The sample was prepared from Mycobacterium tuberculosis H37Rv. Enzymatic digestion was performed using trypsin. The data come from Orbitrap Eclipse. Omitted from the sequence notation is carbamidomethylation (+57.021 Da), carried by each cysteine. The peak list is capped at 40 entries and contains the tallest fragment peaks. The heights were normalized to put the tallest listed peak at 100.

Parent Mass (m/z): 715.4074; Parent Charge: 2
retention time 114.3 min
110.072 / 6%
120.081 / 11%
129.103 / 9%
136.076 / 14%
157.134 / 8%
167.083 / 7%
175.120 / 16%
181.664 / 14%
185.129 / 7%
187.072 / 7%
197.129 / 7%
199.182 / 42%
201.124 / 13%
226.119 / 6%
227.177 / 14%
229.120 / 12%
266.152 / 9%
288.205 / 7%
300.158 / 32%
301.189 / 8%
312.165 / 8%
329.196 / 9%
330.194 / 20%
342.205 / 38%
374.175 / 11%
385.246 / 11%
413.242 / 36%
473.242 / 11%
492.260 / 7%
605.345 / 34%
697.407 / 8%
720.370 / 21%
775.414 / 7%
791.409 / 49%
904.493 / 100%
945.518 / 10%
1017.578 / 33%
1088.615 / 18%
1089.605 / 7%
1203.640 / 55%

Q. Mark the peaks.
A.
* 175.12 = y(1)
* 329.20 = y(3)
* 492.26 = y(4)
* 605.35 = y(5)
* 720.37 = y(6)
* 791.41 = y(7)
* 904.49 = y(8)
* 1017.58 = y(9)
* 1088.62 = y(10)
* 1203.64 = y(11)
* 227.18 = b(2)
* 342.21 = b(3)
* 413.24 = b(4)
* 312.17 = y(3)-NH3
* 199.18 = a(2)
* 385.25 = a(4)
* 157.13 = internal AI-CO
* 185.13 = internal AI
* 187.07 = internal DA
* 201.12 = internal LD-CO
* 229.12 = internal LD
* 300.16 = internal LDA
* 136.08 = Imm-Y

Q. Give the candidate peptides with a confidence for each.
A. LLDAILADLYGPR
Estimated probability: 0.99

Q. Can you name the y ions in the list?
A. y1, y3, y4, y5, y6, y7, y8, y9, y10 and y11.

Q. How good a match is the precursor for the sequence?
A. Calculated m/z 715.4061 implies an error of +1.8 ppm.

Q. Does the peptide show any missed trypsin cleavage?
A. No, none.